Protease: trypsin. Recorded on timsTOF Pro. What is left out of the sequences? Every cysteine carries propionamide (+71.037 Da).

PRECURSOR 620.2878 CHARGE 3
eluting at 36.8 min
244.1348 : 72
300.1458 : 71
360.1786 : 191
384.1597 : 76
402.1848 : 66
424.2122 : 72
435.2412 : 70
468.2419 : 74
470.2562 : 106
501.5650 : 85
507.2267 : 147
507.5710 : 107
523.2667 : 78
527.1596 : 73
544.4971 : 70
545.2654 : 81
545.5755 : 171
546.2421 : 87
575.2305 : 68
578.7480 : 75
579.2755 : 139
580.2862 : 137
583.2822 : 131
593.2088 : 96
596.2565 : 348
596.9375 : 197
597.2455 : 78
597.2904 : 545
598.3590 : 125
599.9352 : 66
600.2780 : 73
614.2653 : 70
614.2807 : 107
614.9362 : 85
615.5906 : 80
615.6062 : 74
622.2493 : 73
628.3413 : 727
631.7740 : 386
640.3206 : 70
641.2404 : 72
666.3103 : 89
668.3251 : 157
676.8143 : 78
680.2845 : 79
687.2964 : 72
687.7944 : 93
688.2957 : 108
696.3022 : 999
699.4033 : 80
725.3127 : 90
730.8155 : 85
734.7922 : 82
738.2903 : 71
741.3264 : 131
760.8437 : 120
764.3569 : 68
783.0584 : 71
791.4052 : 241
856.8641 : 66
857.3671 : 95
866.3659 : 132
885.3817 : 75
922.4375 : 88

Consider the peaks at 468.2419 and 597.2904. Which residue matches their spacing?
Gap of 129.0485 observed, consistent with residue mass 129.0426 for glutamate (E).

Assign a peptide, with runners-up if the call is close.
[Gln->pyro-Glu]-QLDKEASYYRDECGK
How sure: 0.99
Other candidates: n/a

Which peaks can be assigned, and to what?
{"b4": 468.24, "y4": 507.23, "y13+++": 545.58, "b5-H2O": 579.28, "y9++": 596.26, "b5": 597.29, "precursor-H2O+++": 614.28, "y5": 622.25, "y10++": 631.77, "b6": 668.33, "b11++": 676.81, "y11-H2O++": 687.30, "y11-NH3++": 687.79, "y11-NH3++ isotope": 688.30, "y11++": 696.30, "b12++": 741.33, "b14++": 856.86, "b14++ isotope": 857.37}